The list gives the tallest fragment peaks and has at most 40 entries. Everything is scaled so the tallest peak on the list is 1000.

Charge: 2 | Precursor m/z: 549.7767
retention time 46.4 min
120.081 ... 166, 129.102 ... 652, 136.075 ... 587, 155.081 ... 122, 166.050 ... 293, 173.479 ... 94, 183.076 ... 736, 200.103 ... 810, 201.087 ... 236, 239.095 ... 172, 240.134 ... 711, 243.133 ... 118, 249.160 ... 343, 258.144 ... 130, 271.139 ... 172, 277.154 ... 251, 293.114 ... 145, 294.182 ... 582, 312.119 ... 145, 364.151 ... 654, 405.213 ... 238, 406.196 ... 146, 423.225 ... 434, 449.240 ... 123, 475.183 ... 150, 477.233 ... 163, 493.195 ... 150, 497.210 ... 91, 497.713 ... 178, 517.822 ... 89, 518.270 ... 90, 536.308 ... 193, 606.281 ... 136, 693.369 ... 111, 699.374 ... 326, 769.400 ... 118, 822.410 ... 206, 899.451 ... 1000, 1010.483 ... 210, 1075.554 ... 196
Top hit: AQAEYIEKF
Confidence: 99%
Modifications: none
Molecular formula: C51H75N11O16
Precursor error: -0.4 ppm
Cleavages seen: 6 of 8
Protein: Propionyl-CoA carboxylase beta chain, mitochondrial (PCCB, P05166)
Protein positions: 482-490
Precursor neutral mass: 1097.539 Da
Assigned peaks: 899.451 -> y7 | 200.103 -> b2 | 183.076 -> b2-NH3 | 240.134 -> internal EK-H2O | 364.151 -> internal AEY | 136.075 -> immonium Y | 294.182 -> y2 | 423.225 -> y3 | 699.374 -> y5 | 277.154 -> y2-NH3 | 405.213 -> y3-H2O | 201.087 -> internal AE | 1010.483 -> y8-NH3 | 536.308 -> y4 | 271.139 -> b3 | 120.081 -> immonium F | 477.233 -> internal AEYI | 406.196 -> y3-NH3 | 293.114 -> internal EY | 258.144 -> internal EK | 243.133 -> internal IE

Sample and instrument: Species: Homo sapiens. Recorded for this sample: run type: fraction series; strain: SK-N-MC expressing HLA-A*02:01; material: cells; health: Ewing sarcoma; treatment: untreated; extract: HLA class I peptides (bb7.2 immunoprecipitation); fraction: 7. The peptides went into the measurement without being digested by a protease. Acquired on Orbitrap Fusion.